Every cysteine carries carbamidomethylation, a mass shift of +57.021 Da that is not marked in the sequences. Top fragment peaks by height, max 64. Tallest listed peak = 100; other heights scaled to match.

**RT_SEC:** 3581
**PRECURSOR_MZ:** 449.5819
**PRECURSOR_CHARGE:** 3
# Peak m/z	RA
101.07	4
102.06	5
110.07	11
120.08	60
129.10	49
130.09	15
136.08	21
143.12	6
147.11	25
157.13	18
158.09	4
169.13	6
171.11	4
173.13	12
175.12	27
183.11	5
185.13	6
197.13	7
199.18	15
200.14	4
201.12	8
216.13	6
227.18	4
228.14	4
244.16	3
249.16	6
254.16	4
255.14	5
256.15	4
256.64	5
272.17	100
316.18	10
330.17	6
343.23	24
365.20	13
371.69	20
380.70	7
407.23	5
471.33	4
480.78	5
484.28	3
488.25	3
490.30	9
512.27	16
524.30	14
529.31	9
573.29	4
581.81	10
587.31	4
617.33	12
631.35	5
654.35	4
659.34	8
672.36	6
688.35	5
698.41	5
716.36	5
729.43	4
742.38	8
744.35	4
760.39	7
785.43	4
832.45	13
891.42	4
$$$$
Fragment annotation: immonium Q 101.07, immonium F 120.08, y1-H2O+ 129.10, y1-NH3+ 130.09, y1+ 147.11, a2+ 157.13, b2+ 185.13, y3+ 343.23, y8++ 480.78, y4+ 490.30, y9++ 524.30, y10-NH3++ 573.29, y10++ 581.81, y11++ 617.33, y7+ 832.45
Leading candidate: IADSKDQVFPVK
Probability: 0.99
Mods: none; Theoretical neutral mass: 1345.7242 Da; Mass error: -0.2 ppm; Share of listed intensity explained: 38%; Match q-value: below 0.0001; Neutral mass: 1345.724 Da; Stretches of unproven order: D6-V8, P10-V11
Probably co-isolated: ARHFFTVTDPR (3+, m/z 449.57): y1+ 175.12, b2+ 228.14, y2+ 272.17, b3+ 365.20, y4+ 488.25, b4+ 512.27, y5+ 587.31, b5+ 659.34, b6+ 760.39

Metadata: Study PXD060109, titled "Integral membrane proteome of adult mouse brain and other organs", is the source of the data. The material is from Mus musculus. Experimental condition: genotype: wild type; material: lung; extract: integral membrane fraction (carbonate-extracted); time: adult. Peptides were generated by digestion with trypsin.